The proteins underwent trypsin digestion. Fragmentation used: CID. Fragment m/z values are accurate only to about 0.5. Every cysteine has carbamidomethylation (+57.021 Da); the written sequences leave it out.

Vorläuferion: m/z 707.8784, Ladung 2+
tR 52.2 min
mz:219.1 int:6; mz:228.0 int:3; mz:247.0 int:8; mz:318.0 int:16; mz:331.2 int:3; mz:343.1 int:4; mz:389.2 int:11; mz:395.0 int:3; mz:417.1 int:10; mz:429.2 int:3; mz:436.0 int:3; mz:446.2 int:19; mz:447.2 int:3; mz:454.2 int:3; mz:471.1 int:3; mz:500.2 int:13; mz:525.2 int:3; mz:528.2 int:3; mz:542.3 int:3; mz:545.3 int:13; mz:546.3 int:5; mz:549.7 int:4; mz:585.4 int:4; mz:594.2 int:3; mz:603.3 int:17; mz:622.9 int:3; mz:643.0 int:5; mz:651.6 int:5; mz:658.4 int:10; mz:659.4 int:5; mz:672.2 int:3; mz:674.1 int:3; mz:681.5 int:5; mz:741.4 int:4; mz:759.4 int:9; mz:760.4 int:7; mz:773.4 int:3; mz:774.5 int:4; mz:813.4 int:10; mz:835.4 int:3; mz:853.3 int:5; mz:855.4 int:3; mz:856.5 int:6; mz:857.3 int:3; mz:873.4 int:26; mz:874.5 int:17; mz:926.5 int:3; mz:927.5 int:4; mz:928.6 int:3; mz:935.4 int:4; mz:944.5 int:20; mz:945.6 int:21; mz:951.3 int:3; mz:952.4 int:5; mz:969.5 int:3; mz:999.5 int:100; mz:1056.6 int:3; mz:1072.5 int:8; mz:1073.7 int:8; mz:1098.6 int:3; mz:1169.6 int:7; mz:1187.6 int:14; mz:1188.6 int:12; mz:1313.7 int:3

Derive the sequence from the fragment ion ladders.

With m/z 707.8784 and charge 2+, the precursor has a neutral mass of 1413.742 Da.

Beginning at water plus a proton (19.018), read the y ions from the C-terminus:
y(n) 331.2: +312.2 = maybe R + R
y(n) 446.2: +115.0 = D
y(n) 545.3: +99.1 = V
y(n) 658.4: +113.1 = L/I
y(n) 759.4: +101.0 = T
y(n) 873.4: +114.0 = N
y(n) 944.5: +71.1 = A
y(n) 1072.5: +128.0 = K/Q
y(n) 1187.6: +115.1 = D
Subtract the last y ion from the whole peptide (MH+): 227.1 = perhaps A + R, or K/Q + V, or L/I + N (order unknown)

Take a proton (1.007) as the start and read the b series from the N-terminus:
b2 228.0: +227.0 = perhaps A + R, or K/Q + V, or L/I + N (order unknown)
b3 343.1: +115.1 = D
b4 471.1: +128.0 = K/Q
b5 542.3: +71.2 = A
b(n) 969.5: +427.2 = a stretch of undetermined residues

Together the steps give (227.0 Da)D(K/Q)ANTLVD(312.2 Da), with each open stretch written as its mass. L is written for L/I.

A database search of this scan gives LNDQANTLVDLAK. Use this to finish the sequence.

227.0: LN, 227.127 by calculation
312.2: LAK, 312.216 by calculation
Whole peptide: calculated 1413.746 Da, measured 1413.742.

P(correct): 0.99
Labelled peaks:
228.0	b2
331.2	y3
343.1	b3
429.2	y4-NH3
446.2	y4
447.2	y4 isotope
454.2	b4-NH3
471.1	b4
525.2	b5-NH3
542.3	b5
545.3	y5
546.3	y5 isotope
594.2	y11^2+
658.4	y6
659.4	y6 isotope
741.4	y7-H2O
759.4	y7
853.3	b8-NH3
855.4	y8-H2O
856.5	y8-NH3
857.3	y8-NH3 isotope
873.4	y8
874.5	y8 isotope
926.5	y9-H2O
927.5	y9-NH3
928.6	y9-NH3 isotope
944.5	y9
952.4	b9-NH3
969.5	b9
1056.6	a10
1072.5	y10
1187.6	y11
1188.6	y11 isotope